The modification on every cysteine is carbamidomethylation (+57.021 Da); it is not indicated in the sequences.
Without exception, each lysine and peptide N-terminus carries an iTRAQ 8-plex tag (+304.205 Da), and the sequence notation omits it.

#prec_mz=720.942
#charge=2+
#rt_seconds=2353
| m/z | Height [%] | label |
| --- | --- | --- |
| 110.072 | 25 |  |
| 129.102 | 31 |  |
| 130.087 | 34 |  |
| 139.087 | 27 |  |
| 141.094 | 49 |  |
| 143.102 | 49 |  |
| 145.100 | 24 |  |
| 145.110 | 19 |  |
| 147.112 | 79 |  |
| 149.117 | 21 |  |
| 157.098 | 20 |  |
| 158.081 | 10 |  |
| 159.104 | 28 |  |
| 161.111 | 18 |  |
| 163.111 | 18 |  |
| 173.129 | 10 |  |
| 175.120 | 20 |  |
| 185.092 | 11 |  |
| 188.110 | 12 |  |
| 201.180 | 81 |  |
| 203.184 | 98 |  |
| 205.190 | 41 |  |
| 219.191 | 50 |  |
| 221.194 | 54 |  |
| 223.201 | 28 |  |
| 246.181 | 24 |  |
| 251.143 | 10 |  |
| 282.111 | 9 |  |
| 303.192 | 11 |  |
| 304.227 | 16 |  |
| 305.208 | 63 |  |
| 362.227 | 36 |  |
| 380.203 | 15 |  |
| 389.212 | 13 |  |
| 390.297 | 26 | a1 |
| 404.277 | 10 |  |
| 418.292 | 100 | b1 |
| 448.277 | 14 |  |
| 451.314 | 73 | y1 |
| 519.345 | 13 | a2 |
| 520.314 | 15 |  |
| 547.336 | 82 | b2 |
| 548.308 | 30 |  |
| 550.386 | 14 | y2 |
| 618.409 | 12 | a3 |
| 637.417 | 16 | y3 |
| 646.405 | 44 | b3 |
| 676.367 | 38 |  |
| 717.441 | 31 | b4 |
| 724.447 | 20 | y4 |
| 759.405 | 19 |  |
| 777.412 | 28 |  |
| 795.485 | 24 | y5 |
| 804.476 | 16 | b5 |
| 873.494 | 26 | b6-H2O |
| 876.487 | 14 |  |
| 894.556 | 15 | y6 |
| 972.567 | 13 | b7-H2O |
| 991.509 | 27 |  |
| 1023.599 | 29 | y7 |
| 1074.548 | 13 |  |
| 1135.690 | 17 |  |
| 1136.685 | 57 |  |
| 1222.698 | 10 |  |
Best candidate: IEVASSVK
Confidence: 99%
Other candidates: n/a
Modified residues: only the fixed ones; Molecular formula: C50[13C]14H113N15[15N]2O19; Intensity explained: 29%; Bonds covered: 7 of 7; Precursor neutral mass: 1439.869 Da; Order taken from the database: none

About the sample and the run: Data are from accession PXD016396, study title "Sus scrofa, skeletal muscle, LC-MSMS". Sample species: Sus scrofa domesticus. Experimental condition: run type: fraction series; strain: Duroc x Landrace x Large White crossbred; material: longissimus dorsi skeletal muscle; multiplexed diets: control (1.31% lysine), lysine deficiency (0.83% lysine), lysine rescue, pooled reference; fraction: 14. The proteins underwent trypsin digestion. The fragmentation method was HCD, and the measurements were made on Orbitrap Fusion.